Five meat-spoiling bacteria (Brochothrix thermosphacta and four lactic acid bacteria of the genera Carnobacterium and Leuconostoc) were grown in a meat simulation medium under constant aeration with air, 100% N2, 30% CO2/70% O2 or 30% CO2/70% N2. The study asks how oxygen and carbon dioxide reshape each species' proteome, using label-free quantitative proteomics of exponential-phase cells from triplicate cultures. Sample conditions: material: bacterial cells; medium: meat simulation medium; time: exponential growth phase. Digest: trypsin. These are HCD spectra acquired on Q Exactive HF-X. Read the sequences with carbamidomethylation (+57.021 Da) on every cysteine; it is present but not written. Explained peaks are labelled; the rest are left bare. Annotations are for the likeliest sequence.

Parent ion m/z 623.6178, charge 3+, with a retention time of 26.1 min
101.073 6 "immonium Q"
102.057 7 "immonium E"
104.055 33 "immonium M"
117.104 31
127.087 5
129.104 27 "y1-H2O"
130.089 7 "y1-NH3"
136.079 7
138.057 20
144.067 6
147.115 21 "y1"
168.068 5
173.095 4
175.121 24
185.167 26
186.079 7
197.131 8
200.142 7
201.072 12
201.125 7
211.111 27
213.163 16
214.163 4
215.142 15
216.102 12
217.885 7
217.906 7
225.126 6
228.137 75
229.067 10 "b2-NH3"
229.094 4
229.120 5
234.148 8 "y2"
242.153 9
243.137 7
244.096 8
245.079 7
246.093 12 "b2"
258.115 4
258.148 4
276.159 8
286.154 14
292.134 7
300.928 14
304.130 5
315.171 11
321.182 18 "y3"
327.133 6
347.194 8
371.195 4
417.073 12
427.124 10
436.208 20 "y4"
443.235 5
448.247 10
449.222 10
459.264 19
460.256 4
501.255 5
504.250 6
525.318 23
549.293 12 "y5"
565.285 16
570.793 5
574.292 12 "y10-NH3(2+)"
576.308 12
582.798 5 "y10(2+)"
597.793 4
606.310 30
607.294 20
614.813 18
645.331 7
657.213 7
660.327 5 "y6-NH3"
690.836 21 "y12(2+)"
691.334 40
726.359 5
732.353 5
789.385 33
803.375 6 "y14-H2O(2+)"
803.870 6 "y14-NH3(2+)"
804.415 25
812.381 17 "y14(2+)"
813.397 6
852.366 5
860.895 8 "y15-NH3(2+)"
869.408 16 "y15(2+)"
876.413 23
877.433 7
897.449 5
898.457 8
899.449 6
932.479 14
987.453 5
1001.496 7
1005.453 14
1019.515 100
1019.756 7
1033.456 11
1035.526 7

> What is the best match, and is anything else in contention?
MNNESEEKETQLN[+0.9840]SSK - 99%

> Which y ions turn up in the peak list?
y1, y2, y3, y4, y5, y10, y12, y14 and y15.

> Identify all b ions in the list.
b2.

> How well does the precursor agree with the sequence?
+11.2 ppm, based on a calculated m/z of 623.6108.

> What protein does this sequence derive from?
S41 family peptidase (RAK27_17835, A0AAW9JUJ5, Carnobacterium maltaromaticum), residues 1 to 16.